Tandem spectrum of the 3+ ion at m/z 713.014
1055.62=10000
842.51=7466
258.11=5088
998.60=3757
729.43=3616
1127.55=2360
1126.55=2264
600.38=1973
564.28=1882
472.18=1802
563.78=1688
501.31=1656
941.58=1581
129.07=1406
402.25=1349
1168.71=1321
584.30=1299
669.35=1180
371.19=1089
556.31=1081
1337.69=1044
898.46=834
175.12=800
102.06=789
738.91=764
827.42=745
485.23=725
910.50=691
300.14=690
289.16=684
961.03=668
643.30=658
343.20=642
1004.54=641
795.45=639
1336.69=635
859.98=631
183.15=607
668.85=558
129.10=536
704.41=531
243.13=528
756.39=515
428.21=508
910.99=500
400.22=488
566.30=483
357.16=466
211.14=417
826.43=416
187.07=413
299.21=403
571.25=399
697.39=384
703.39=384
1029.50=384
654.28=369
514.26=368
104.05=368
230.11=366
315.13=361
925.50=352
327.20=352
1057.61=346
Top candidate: [+26.0157]-CGIGDVTEPLPMAAIEAMHR - leaning, 75%; else anything else - doubtful, 25%
Assigned peaks: y10 13C 1127.55 | y10 1126.55 | y10²⁺ 13C 564.28 | b5 472.18 | y10²⁺ 563.78 | y8 898.46 | y1 175.12 | imm. E 102.06 | y7 827.42 | b3 300.14 | y5 643.30 | y12 1336.69 | y12²⁺ 668.85 | y6 756.39 | b4 357.16 | b6 571.25 | y9 1029.50 | y4 514.26 | imm. M 104.05

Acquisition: Taxon: Akkermansia muciniphila ATCC BAA-835. Sample conditions: strain: MucT (ATCC BAA-835); material: cells; medium: basal medium; treatment: vehicle control; time: 12 h. Digestion was done with trypsin. Fragmentation: HCD; instrument: Orbitrap Exploris 480.